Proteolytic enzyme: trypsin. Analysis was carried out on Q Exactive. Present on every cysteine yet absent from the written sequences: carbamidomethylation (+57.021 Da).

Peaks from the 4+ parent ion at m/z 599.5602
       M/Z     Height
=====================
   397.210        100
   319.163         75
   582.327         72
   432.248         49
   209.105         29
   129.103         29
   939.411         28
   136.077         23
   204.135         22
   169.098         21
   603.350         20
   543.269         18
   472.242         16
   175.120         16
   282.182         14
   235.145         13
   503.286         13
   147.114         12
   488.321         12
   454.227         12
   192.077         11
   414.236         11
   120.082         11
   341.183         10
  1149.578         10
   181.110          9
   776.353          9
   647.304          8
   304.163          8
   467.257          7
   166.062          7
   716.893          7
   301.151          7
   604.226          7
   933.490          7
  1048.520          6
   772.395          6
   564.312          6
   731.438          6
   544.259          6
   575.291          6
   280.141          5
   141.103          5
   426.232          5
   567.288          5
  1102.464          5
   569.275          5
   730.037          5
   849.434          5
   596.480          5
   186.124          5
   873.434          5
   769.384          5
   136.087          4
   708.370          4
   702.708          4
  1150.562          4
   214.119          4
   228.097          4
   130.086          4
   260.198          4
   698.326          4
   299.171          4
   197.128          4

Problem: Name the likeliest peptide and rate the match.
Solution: AHASM(+15.99)LAHQGLITDSDKDSILR (0.99)

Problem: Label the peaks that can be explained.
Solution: y1 (175.120), y4 (488.321), y5 (603.350), y6 (731.438), y8 (933.490), y8++ (467.257), y9 (1048.520), y10 (1149.578), y10++ (575.291), y13++ (716.893), y15++ (849.434), b2 (209.105), b3 (280.141), b7 (698.326), b11++ (567.288), y13-NH3++ (708.370), y14-NH3++ (772.395), a2 (181.110)

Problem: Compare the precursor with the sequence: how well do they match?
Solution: The calculated m/z comes out at 599.5563, for an error of +6.5 ppm.